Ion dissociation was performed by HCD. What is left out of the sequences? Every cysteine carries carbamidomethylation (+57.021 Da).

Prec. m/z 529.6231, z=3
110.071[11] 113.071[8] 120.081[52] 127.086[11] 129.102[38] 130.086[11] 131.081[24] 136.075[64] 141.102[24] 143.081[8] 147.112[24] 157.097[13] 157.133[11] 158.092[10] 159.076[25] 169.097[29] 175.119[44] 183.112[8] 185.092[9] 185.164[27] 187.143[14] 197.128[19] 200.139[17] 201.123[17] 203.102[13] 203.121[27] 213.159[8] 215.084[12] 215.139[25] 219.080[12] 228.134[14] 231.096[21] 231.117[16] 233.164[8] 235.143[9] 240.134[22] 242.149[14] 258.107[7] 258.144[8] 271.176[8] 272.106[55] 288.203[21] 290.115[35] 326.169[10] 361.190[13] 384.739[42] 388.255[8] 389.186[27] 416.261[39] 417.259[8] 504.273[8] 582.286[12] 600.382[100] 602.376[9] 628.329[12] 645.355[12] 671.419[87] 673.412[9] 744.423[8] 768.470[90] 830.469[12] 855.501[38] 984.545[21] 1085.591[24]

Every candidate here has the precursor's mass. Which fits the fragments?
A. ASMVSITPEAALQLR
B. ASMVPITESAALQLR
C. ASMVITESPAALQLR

ASMVITESPAALQLR, option C. Matched b and y ion counts: 8 for A, 8 for B and 13 for C.

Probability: 0.99
Annotation:
m/z 131.081: a2
m/z 141.102: int(PA-28)
m/z 143.081: int(AA)
m/z 157.097: int(SP-28)
m/z 158.092: y1-17
m/z 159.076: b2
m/z 169.097: int(PA)
m/z 175.119: y1
m/z 185.092: int(SP)
m/z 185.164: int(VI-28)
m/z 187.143: int(IT-28)
m/z 197.128: int(IT-18)
m/z 203.102: int(TE-28)
m/z 203.121: int(MV-28)
m/z 213.159: int(VI)
m/z 215.139: int(IT)
m/z 219.080: int(SM)
m/z 231.096: int(TE)
m/z 231.117: int(MV)
m/z 240.134: int(PAA)
m/z 242.149: int(LQ)
m/z 271.176: y2-17
m/z 272.106: b3-18
m/z 288.203: y2
m/z 290.115: b3
m/z 361.190: a4
m/z 384.739: y7^2
m/z 389.186: b4
m/z 416.261: y3
m/z 600.382: y5
m/z 671.419: y6
m/z 768.470: y7
m/z 855.501: y8
m/z 984.545: y9
m/z 1085.591: y10